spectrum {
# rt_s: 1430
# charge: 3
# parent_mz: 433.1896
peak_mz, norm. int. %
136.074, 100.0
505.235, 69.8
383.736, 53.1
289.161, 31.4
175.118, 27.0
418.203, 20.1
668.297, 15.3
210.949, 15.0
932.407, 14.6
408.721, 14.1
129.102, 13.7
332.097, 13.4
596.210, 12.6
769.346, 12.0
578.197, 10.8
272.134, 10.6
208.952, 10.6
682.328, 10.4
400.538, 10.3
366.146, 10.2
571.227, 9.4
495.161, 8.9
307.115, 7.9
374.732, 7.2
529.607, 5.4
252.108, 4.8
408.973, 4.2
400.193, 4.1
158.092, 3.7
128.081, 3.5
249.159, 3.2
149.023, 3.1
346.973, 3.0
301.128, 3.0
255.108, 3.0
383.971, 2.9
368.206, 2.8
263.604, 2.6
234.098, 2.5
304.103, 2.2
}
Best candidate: NGGHYTYSENR, probability 99%
Mods: none; Theoretical neutral mass: 1296.5483 Da; Explained intensity: 56%; Bond coverage: 7 of 10; Protein match: Parkinson disease protein 7 (PARK7, Q99497); Protein's organism: Homo sapiens; Precursor neutral mass: 1296.547 Da; Residues whose order the peaks leave open: N1-H4
Fragment matches:
ion	m/z
imm(Y)	136.074
y(1)-17	158.092
y(1)	175.118
internal GGH	252.108
y(2)-17	272.134
y(2)	289.161
internal HY	301.128
y(3)-18	400.193
y(3)	418.203
y(4)	505.235
y(5)	668.297
y(6)	769.346
y(7)	932.407

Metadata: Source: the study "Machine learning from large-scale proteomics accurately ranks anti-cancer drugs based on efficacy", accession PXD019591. Sample source (organism): Homo sapiens. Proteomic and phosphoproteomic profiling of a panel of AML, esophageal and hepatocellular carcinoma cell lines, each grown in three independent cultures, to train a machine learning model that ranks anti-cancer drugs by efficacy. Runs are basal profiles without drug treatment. Experimental condition: material: cancer cell line. Enzyme used for proteolysis: trypsin. Instrument of acquisition: Q Exactive Plus.